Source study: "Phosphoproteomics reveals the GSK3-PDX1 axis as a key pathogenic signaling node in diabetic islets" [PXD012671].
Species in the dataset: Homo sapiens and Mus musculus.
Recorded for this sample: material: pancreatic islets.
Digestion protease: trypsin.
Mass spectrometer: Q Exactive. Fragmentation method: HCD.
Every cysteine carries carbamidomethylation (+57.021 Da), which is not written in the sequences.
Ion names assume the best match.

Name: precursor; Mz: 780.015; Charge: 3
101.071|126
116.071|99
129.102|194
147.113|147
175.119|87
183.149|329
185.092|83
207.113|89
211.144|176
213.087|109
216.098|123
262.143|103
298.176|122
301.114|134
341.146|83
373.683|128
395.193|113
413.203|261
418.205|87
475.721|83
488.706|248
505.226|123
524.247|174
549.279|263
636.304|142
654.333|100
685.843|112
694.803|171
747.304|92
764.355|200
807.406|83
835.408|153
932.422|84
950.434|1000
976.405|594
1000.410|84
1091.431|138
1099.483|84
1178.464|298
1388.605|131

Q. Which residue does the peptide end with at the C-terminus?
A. Lysine, written K.

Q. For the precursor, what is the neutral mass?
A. From (m/z − 1.00728) × 3 we get 2337.023 Da.

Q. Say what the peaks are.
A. y_1 +K = 147.113, y_2 +D = 262.143, y_4 +NE = 505.226, y_8 = 976.405, y_8++ = 488.706, y_9 +D = 1091.431, y_10 +S = 1178.464, y_12 +PL = 1388.605, y_12++ = 694.803, b_5 = 549.279, b_6 +S = 636.304, b_8 +QA = 835.408, b_8++ = 418.205, b_9 +D = 950.434, b_9++ = 475.721, b_10++ +P = 524.247, y_1-H2O = 129.102, y_6-NH3 = 747.304, b_7-H2O++ = 373.683, b_9-H2O = 932.422, a_8 = 807.406, int PL-CO = 183.149, int DP-CO = 185.092, int PL = 211.144, int DP = 213.087, int SQ = 216.098, int PLS = 298.176, int PDQ = 341.146, int DPLS = 413.203, Q immonium = 101.071

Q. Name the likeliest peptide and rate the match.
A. RSFSASQADPLSDPDQMNEDK
How sure: confident
Other contenders: none

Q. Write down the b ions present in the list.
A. b5, b6, b8, b9 and b10.

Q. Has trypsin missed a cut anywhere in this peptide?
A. The sequence shows 1: after R1.

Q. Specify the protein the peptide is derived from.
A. Pro-glucagon (GCG, P01275, Homo sapiens), residues 31 to 51.

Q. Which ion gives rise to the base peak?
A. The peak at m/z 950.434 is assigned to b_9, which represents the first 9 residues (RSFSASQAD), charge 1+.